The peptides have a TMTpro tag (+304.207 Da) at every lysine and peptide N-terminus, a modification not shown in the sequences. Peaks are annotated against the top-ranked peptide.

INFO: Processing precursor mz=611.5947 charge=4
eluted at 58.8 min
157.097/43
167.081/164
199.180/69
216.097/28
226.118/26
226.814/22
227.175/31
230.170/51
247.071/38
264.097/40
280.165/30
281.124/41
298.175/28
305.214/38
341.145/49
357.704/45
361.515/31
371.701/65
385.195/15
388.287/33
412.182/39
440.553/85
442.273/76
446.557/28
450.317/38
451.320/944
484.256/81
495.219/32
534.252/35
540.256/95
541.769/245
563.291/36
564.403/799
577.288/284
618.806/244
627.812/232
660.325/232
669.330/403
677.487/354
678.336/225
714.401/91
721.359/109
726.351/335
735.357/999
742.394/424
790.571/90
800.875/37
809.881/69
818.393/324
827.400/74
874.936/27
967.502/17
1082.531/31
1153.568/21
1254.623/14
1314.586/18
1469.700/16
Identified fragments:
451.320,y1
564.403,y2
677.487,y3
790.571,y4
442.273,b1
742.394,b3
371.701,b3^2+
967.502,b5
484.256,b5^2+
1082.531,b6
541.769,b6^2+
361.515,b6^3+
1153.568,b7
577.288,b7^2+
385.195,b7^3+
1254.623,b8
627.812,b8^2+
678.336,b9^2+
1469.700,b10
735.357,b10^2+
827.400,b12^2+
618.806,b8-H2O^2+
669.330,b9-H2O^2+
726.351,b10-H2O^2+
818.393,b12-H2O^2+
874.936,b13-H2O^2+
714.401,a3
199.180,LL-CO internal
216.097,TN internal
226.118,PQ internal
227.175,LL internal
280.165,PSL-H2O internal
298.175,PSL internal
341.145,PQD internal
412.182,PQDA internal
305.214,tag ion
Sequences that fit:
* HYHPQDATTNPSLLLK (99%)
Modifications: only the fixed ones
Molecular formula: C98[13C]14H177N25[15N]4O31
Monoisotopic mass: 2442.3516 Da
Precursor error: -0.8 ppm
Intensity explained: 84%
Precursor neutral mass: 2442.350 Da

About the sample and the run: Cleaved with trypsin. MS used: Orbitrap Fusion Lumos.